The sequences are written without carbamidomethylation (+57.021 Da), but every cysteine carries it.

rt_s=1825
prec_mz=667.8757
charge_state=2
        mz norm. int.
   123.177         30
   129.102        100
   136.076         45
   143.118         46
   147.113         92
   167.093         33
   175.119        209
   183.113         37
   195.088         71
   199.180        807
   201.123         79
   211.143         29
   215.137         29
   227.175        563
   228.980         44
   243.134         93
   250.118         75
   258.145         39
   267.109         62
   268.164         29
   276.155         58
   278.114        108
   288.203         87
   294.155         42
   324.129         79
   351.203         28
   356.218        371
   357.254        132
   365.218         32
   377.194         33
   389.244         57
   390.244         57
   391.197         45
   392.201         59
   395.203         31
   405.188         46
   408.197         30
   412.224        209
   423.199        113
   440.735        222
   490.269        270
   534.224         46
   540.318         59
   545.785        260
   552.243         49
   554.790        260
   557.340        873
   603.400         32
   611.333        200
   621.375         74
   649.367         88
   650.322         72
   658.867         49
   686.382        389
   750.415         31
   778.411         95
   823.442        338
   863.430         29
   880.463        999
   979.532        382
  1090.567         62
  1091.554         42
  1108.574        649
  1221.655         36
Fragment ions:
y(1) +R	175.12
y(2) +I	288.20
y(5) +PAT	557.34
y(6) +E	686.38
y(7) +H	823.44
y(7) 2+	412.22
y(8) +G	880.46
y(8) 2+	440.74
y(9) +V	979.53
y(9) 2+	490.27
y(10) +E	1108.57
y(10) 2+	554.79
y(11) +I	1221.66
y(11) 2+	611.33
b(2) +LI	227.18
b(3) +E	356.22
b(6) +VGH	649.37
b(7) +E	778.41
y(5)-NH3	540.32
y(8)-NH3	863.43
y(10)-H2O	1090.57
y(10)-NH3	1091.55
y(10)-H2O 2+	545.79
a(2)	199.18
a(6)	621.38
a(7)	750.42
p-H2O 2+	658.87
internal-GH-CO	167.09
internal-GH	195.09
internal-TI	215.14
internal-IE	243.13
internal-HE	267.11
internal-VGH	294.16
internal-GHE	324.13
internal-EVGH	423.20
Sequences that fit: {"LIEVGHEPATIR": 0.99}
Monoisotopic mass: 1333.7354 Da
Precursor mass error: +1.1 ppm
Explained intensity: 84%
Cleavages seen: 9 of 11
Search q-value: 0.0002
Residues whose order the peaks leave open: P8-T10

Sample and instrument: Sample details: organism: Metallosphaera javensis and Candidatus Micrarchaeota ARM-1; material: whole cells; treatment: co-culture with symbiont ARM-1. The digestion used trypsin. Acquired on Orbitrap Exploris 480 with HCD.